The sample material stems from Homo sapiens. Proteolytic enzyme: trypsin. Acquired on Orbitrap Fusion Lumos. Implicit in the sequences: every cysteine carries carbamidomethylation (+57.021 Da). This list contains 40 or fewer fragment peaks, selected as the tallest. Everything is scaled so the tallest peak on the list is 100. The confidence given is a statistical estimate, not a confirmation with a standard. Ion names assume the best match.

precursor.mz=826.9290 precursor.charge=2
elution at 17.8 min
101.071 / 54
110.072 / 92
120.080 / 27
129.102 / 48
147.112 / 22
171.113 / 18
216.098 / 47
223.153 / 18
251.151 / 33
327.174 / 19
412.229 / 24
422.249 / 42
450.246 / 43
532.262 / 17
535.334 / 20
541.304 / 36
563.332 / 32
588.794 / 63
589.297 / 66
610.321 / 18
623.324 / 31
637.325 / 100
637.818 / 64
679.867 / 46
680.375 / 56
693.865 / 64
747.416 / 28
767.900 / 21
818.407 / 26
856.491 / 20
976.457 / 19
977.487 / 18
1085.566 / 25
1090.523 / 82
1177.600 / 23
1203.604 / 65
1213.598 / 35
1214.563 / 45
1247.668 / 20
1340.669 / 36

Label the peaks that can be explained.
747.416: y6
1090.523: y9 +NND
1203.604: y10 +L
1340.669: y11 +H
450.246: b4
563.332: b5 +L
588.794: b10²⁺
637.325: b11²⁺ +P
693.865: b12²⁺ +L
422.249: a4
535.334: a5
818.407: precursor-NH3²⁺
223.153: HL-CO internal
251.151: HL internal
101.071: Imm-Q
110.072: Imm-H
120.080: Imm-F
589.297: b10²⁺ 13C

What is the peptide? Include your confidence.
LAQHLNNDRNPLFT
Probability correct: 99%

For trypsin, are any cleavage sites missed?
Number missed: 1, directly after R9.